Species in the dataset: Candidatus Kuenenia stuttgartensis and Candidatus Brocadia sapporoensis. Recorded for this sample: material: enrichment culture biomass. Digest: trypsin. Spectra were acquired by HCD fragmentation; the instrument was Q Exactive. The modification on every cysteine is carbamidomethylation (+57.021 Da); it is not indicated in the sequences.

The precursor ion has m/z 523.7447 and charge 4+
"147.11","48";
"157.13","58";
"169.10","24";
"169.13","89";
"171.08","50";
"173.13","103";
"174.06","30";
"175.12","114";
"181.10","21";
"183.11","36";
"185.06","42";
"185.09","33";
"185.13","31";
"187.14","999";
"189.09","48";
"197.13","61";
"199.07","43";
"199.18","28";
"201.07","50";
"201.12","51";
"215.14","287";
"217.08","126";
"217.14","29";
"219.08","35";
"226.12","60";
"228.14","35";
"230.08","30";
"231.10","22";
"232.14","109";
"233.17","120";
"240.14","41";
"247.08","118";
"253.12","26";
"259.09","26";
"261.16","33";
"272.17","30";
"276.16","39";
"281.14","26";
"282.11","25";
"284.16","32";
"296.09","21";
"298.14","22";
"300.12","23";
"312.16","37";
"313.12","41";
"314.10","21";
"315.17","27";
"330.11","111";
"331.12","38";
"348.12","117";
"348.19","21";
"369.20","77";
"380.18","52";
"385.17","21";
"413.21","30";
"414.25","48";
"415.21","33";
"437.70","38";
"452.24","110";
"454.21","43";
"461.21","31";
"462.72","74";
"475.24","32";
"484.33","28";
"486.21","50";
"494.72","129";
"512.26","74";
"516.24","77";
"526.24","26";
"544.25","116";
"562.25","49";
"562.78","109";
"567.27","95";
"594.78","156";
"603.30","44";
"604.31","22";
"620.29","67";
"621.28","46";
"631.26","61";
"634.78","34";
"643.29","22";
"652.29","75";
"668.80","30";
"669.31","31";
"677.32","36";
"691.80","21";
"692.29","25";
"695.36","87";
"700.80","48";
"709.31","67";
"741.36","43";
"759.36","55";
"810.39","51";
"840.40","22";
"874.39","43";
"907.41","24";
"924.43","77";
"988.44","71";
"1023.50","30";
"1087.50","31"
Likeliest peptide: TLMDTINN(deam)TVNDKDM(ox)HGR
Posterior probability: 95%
Competing matches: TLMDTIN(deam)NTVNDKDM(ox)HGR 5%
The site of the modification is ambiguous.
Theoretical neutral mass: 2090.9361 Da; Explained intensity: 73%; Backbone bonds with an ion: 15 of 17; Neutral mass: 2090.950 Da; Order not shown by the fragments: T1-L2, M3-D4
Annotation for the leading candidate:
173.13 internal TV-CO
175.12 y1
183.11 internal TV-H2O
187.14 a2
189.09 internal DT-CO
197.13 b2-H2O
199.07 internal DT-H2O
201.12 internal TV
215.14 b2
217.08 internal DT
219.08 internal MD-CO
228.14 internal IN
230.08 internal NN(deam)
232.14 y2
247.08 internal MD
313.12 internal NN(deam)T-H2O
315.17 internal TVN
330.11 internal MDT-H2O
331.12 internal NN(deam)T
348.12 internal MDT
348.19 y6-CH4SO^2
369.20 y3
380.18 y6^2
437.70 y7^2
452.24 y4-CH4SO
461.21 b4
462.72 y8-CH4SO^2
486.21 y8-NH3^2
494.72 y8^2
512.26 y9-CH4SO^2
516.24 y4
544.25 y9^2
562.25 b5
562.78 y10-CH4SO^2
567.27 y5-CH4SO
594.78 y10^2
620.29 y11-CH4SO^2
631.26 y5
643.29 y11-H2O^2
652.29 y11^2
677.32 y12-CH4SO^2
695.36 y6-CH4SO
700.80 y12-NH3^2
709.31 y12^2
759.36 y6
810.39 y7-CH4SO
874.39 y7
924.43 y8-CH4SO
988.44 y8
1023.50 y9-CH4SO
1087.50 y9